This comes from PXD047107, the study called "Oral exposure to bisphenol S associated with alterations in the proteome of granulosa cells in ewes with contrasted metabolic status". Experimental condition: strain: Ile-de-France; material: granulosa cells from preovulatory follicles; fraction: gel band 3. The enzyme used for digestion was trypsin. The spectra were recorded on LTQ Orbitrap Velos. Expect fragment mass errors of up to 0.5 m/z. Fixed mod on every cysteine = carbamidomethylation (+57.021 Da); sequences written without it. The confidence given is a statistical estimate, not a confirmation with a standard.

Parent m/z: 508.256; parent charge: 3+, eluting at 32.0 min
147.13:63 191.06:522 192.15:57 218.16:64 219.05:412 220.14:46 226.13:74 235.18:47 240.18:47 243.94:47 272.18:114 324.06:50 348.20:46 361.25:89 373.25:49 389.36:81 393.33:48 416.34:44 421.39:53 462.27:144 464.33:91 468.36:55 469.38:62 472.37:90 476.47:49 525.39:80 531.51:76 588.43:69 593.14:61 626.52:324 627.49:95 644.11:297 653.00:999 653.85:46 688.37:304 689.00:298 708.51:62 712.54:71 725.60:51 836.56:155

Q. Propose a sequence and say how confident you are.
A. FAENPKGADEFVAK, 0.99

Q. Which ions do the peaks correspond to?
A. 653.00: y12++, 191.06: a2, 219.05: b2, 688.37: y13++, 644.11: y12-H2O++ or b12-H2O++, 836.56: y8, 462.27: b4, 464.33: y4, 531.51: y10++, 588.43: y11++, 218.16: y2, 147.13: y1, 708.51: y6, 348.20: b3